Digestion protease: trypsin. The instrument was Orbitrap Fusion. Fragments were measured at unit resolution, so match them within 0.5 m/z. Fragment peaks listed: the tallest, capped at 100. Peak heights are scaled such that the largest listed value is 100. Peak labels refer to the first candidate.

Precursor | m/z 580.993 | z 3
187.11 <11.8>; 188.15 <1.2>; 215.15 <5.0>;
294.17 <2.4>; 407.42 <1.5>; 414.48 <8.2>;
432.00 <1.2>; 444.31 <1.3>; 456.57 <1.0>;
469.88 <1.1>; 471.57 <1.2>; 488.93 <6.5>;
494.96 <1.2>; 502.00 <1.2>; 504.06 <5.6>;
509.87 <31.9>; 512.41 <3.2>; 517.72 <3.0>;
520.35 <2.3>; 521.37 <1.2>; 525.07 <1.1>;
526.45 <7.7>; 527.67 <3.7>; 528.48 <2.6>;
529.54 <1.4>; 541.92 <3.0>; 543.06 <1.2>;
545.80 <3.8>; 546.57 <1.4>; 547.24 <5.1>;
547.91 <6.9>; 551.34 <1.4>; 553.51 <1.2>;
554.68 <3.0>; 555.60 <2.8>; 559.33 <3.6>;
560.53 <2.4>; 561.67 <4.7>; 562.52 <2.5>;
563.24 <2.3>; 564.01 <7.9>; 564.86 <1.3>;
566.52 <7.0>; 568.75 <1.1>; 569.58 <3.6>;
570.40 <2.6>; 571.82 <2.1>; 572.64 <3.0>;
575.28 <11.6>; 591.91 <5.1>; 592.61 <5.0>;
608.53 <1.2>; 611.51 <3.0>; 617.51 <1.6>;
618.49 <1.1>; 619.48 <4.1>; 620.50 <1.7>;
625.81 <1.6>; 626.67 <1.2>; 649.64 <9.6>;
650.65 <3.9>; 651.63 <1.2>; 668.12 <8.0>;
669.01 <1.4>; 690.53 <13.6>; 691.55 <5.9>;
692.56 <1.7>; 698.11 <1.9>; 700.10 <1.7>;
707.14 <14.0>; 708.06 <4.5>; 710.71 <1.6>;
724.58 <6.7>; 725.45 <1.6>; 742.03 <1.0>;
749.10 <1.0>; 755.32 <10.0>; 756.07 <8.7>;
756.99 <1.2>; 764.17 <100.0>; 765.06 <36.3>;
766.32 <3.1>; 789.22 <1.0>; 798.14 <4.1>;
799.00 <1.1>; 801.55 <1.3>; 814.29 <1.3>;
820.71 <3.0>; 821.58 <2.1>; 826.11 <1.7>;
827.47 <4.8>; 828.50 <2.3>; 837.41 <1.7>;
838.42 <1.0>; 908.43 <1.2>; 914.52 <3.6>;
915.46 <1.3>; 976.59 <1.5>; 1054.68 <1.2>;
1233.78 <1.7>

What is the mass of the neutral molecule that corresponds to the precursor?
By the relation M = (m/z − 1.00728) × 3, M is 1739.957 Da.

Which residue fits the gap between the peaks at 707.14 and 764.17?
The separation is 57.03, consistent with glycine (G) at residue mass 57.02.

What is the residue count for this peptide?
It has 16 residues.

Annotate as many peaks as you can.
{"707.14": "y(6)", "764.17": "y(7)", "520.35": "y(9)++", "564.01": "y(10)++", "517.72": "b(10)++", "798.14": "b(15)++", "690.53": "y(6)-NH3", "756.07": "y(14)-H2O++", "575.28": "precursor-H2O+++", "691.55": "y(6)-NH3 iso1", "708.06": "y(6) iso1"}

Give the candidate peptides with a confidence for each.
VLLSDSSKFGRVSFAK
How sure: 95%

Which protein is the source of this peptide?
DeoR/GlpR family DNA-binding transcription regulator (B2M23_14765, A0AAC9W575), residues 205 to 220; the same sequence is also encoded elsewhere (other genes: 1).

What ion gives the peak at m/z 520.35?
m/z 520.35, ion y(9)++, the last 9 residues (KFGRVSFAK), charge 2+.

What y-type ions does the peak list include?
y6, y7, y9 and y10.

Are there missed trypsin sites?
2, after K8 and R11.